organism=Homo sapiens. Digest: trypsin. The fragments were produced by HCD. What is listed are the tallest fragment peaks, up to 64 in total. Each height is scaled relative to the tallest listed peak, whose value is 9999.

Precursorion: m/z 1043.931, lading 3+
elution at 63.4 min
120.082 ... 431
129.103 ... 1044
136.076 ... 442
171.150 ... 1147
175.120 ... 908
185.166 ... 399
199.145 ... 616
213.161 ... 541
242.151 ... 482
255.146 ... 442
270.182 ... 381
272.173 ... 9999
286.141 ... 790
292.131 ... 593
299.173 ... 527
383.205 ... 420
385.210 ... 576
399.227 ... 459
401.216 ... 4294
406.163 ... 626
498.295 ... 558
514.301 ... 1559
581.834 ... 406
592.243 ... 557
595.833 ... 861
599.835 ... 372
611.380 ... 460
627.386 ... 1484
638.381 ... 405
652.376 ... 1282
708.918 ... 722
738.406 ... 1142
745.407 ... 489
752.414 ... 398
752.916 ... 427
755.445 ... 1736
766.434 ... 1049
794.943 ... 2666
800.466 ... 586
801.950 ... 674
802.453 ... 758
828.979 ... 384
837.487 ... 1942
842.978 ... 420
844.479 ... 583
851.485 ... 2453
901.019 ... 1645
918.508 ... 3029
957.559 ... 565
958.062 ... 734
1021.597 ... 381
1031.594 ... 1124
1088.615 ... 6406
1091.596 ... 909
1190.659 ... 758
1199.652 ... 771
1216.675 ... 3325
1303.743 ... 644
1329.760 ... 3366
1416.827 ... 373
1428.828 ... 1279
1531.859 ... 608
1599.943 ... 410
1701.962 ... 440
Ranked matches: {"VVKDTTRYQVLLDGLVLQGLYQLLEPR": "99%"}
Modifications: none | Explained intensity: 85% | Source protein: V-type proton ATPase subunit E 1 (ATP6V1E1, P36543) | Location: 105-131 | Taxon: Homo sapiens | Measured neutral mass: 3128.771 Da | Order taken from the database: K3-R7, Y8-Q9
Ions assigned: 175.12 y1+ +R; 272.17 y2+ +P; 401.22 y3+ +E; 514.30 y4+ +L; 627.39 y5+ +L; 755.45 y6+ +Q; 918.51 y7+ +Y; 1031.59 y8+ +L; 1088.62 y9+ +G; 1216.68 y10+ +Q; 1329.76 y11+ +L; 1428.83 y12+ +V; 199.15 b2+ +VV; 800.47 b7+; 1091.60 b9+ +YQ; 1190.66 b10+ +V; 595.83 b10++; 1303.74 b11+ +L; 652.38 b11++; 1416.83 b12+ +L; 708.92 b12++; 1531.86 b13+ +D; 766.43 b13++; 794.94 b14++ +G; 1701.96 b15+ +L; 851.49 b15++; 901.02 b16++ +V; 957.56 b17++ +L; 1021.60 b18++ +Q; 255.15 y2-NH3+; 383.21 y3-H2O+; 1199.65 y10-NH3+; 599.84 y10-H2O++; 842.98 b15-NH3++; 171.15 a2+; 185.17 internal VL-CO; 213.16 internal VL; 242.15 internal LQ; 270.18 internal GLV; 286.14 internal LDG; 292.13 internal YQ; 299.17 internal LQG; 385.21 internal DGLV; 399.23 internal LLDG; 136.08 imm Y; 958.06 b17++ isotope